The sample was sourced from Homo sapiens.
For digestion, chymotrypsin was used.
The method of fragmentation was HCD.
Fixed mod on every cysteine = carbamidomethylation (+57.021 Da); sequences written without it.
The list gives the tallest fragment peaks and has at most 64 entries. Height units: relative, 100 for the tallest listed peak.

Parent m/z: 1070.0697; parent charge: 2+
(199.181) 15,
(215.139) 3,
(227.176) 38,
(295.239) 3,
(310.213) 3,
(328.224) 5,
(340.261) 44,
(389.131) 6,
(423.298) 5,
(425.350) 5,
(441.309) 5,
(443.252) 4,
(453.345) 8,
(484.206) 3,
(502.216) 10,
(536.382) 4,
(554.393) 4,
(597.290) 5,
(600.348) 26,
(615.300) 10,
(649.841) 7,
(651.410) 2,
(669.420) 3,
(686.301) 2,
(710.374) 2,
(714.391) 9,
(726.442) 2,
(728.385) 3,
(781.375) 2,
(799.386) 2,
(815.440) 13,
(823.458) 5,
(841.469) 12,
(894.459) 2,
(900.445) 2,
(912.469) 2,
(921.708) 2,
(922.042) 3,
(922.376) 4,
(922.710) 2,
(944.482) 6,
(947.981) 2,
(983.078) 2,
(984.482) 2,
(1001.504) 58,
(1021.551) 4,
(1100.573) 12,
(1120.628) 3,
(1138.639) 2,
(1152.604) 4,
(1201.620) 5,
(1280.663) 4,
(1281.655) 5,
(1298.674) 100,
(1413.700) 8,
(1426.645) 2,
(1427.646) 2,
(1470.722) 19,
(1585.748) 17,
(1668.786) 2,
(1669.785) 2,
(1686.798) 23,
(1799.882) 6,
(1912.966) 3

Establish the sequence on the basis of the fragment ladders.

The precursor at m/z 1070.0697 with charge 2+ has a neutral mass of 2138.125 Da.

y-ion series, C-terminus onward, starting at 19.018 (water plus a proton):
y(n) 600.348: +581.330 = a gap of unknown composition
y(n) 714.391: +114.043 = N
y(n) 815.440: +101.049 = T
y(n) 944.482: +129.042 = E
y(n) 1001.504: +57.022 = G
y(n) 1100.573: +99.069 = V
y(n) 1201.620: +101.047 = T
y(n) 1298.674: +97.054 = P
y(n) 1413.700: +115.026 = D
y(n) 1470.722: +57.022 = G
y(n) 1585.748: +115.026 = D
y(n) 1686.798: +101.050 = T
y(n) 1799.882: +113.084 = L/I
y(n) 1912.966: +113.084 = L/I
End of the y ladder to MH+: 226.17 = maybe L/I + L/I

b series, read from the N-terminus, beginning at a proton (1.007):
b2 227.176: +226.169 = maybe L/I + L/I
b3 340.261: +113.085 = L/I
b4 453.345: +113.084 = L/I
b5 554.393: +101.048 = T
b6 669.420: +115.027 = D
b7 726.442: +57.022 = G
b8 841.469: +115.027 = D
b(n) 1138.639: +297.170 = a gap of unknown composition

What the steps support is {226.169}LLTDGDPTVGETN{581.330}; they leave the rest open. Leu and Ile weigh the same, so both are written L.

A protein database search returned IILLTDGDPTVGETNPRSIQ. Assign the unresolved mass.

226.169: II, 226.168 by calculation
581.330: PRSIQ, 581.329 by calculation
The peptide's calculated mass is 2138.122 Da.

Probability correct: 99%
Matched peaks: 600.348 = y5, 714.391 = y6, 815.440 = y7, 944.482 = y8, 1001.504 = y9, 1100.573 = y10, 1201.620 = y11, 1298.674 = y12, 649.841 = y12++, 1413.700 = y13, 1470.722 = y14, 1585.748 = y15, 1686.798 = y16, 1799.882 = y17, 900.445 = y17++, 1912.966 = y18, 227.176 = b2, 340.261 = b3, 453.345 = b4, 554.393 = b5, 669.420 = b6, 726.442 = b7, 841.469 = b8, 1138.639 = b11, 984.482 = y9-NH3, 1280.663 = y12-H2O, 1281.655 = y12-NH3, 1668.786 = y16-H2O, 1669.785 = y16-NH3, 947.981 = y18-H2O++, 536.382 = b5-H2O, 651.410 = b6-H2O, 823.458 = b8-H2O, 1021.551 = b10-H2O, 1120.628 = b11-H2O, 199.181 = a2, 425.350 = a4, 215.139 = int(LT), 310.213 = int(LLT-H2O), 328.224 = int(LLT), 389.131 = int(TDGD), 441.309 = int(ILLT), 443.252 = int(LLTD)